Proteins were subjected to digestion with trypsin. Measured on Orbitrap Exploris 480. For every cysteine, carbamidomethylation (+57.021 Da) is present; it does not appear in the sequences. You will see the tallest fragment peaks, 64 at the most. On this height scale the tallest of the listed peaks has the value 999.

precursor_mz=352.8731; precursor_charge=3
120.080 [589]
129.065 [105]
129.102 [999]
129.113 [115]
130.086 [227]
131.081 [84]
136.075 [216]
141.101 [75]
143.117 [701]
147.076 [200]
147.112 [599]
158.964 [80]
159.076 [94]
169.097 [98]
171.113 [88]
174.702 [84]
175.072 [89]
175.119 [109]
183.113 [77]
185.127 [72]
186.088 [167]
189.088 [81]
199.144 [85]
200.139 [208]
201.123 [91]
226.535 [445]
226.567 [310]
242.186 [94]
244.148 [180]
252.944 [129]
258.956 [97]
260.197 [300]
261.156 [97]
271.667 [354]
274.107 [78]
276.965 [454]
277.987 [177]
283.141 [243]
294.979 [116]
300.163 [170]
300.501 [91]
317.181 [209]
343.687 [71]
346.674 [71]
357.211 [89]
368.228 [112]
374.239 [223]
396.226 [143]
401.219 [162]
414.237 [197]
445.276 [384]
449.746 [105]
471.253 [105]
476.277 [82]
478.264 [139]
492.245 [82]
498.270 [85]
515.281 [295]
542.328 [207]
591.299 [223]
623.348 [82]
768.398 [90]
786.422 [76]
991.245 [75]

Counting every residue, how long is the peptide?
The peptide is 10 residues long.

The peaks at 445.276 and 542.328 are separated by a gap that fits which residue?
The step is 97.052; proline (P) has residue mass 97.053 and matches it.

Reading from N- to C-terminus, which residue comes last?
Lysine, i.e. K.

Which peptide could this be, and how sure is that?
GLKDTPANIK 0.99

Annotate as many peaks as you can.
129.102 = y1-H2O, 130.086 = y1-NH3, 141.101 = b3-H2O 2+, 143.117 = a2, 147.112 = y1, 171.113 = b2, 242.186 = y2-H2O, 260.197 = y2, 271.667 = y5 2+, 283.141 = int PAN, 357.211 = y3-NH3, 374.239 = y3, 396.226 = b4-H2O, 414.237 = b4, 445.276 = y4, 515.281 = b5, 542.328 = y5

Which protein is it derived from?
Flavin reductase like domain-containing protein (FOMPIDRAFT_1036692, S8E783, Fomitopsis schrenkii), residues 111 to 120.

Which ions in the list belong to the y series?
y1, y2, y3, y4 and y5.

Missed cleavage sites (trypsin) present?
1 in total, after K3.